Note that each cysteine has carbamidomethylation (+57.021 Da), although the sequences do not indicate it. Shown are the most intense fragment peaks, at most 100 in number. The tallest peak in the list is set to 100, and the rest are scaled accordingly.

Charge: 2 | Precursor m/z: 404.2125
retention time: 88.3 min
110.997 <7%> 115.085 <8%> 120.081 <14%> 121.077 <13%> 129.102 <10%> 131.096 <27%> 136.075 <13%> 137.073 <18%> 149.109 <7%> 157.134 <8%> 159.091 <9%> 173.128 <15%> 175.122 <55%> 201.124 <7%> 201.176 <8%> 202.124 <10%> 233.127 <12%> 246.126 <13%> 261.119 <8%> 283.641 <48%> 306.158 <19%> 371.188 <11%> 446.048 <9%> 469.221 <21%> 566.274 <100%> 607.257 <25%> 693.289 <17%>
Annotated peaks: imm. Y = 136.08, y4(2+) = 283.64, y2 = 306.16, y3 = 469.22, y4 = 566.27
Suggested sequence: AGLPYMR
Posterior probability: 95%
PTMs: none
Formula: C36H58N10O9S
Monoisotopic mass: 806.4109 Da
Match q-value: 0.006
Source protein: ATP-grasp domain-containing protein (PHYPA_028352, A0A2K1IK56)
Location: 543-549
Neutral mass: 806.410 Da
Order not shown by the fragments: A1-L3, M6-R7

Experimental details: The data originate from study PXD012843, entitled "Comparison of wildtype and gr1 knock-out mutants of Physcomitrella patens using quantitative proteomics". Sample organism: Physcomitrium patens. Recorded for this sample: material: protonema; treatment: low light; mixed genotypes: wild type background (plastid roGFP2 sensor line) and gr1 knockout. The protease used was trypsin. Acquisition: HCD on Q Exactive.